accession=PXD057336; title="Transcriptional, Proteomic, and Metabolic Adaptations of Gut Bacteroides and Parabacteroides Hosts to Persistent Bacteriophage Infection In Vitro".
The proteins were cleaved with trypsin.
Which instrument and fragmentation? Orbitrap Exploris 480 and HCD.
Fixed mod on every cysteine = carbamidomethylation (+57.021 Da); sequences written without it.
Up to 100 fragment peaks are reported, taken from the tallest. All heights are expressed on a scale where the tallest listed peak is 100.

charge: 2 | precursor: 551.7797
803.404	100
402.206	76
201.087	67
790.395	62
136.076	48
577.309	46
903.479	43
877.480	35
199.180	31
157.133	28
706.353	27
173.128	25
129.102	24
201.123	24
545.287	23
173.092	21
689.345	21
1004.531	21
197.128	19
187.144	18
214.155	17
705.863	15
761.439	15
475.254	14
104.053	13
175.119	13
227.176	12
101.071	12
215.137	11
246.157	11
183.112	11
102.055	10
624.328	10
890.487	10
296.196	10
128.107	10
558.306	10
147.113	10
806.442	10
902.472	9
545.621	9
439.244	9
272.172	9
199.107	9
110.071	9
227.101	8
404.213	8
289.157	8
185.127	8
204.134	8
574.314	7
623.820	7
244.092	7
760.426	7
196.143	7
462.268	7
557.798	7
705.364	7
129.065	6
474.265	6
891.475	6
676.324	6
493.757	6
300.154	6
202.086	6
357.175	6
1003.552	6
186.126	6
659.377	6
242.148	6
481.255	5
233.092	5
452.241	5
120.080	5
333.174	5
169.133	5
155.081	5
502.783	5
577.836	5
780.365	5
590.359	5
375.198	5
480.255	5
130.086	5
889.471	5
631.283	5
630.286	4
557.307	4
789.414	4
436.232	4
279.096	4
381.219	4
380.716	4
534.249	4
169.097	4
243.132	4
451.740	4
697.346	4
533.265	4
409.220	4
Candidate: AEVPEGTFPR [confident]
Molecular formula: C49H75N13O16 | Monoisotopic mass: 1101.5455 Da | Error: -0.6 ppm | Bonds covered: 6 of 9 | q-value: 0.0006
Assigned peaks: [(102.055, "imm E"), (120.080, "imm F"), (173.092, "a2"), (175.119, "y1"), (201.087, "b2"), (272.172, "y2"), (289.157, "y5²⁺"), (300.154, "b3"), (402.206, "y7²⁺"), (451.740, "y8²⁺"), (577.309, "y5"), (706.353, "y6"), (803.404, "y7"), (902.472, "y8")]
Likely co-fragmented peptide: VTITDVAAEGK (2+, m/z 552.30): y1 147.113, b2 201.123, y2 204.134, y4 404.213, y5 475.254, y7 689.345, y8 790.395, y9 903.479, y10 1004.531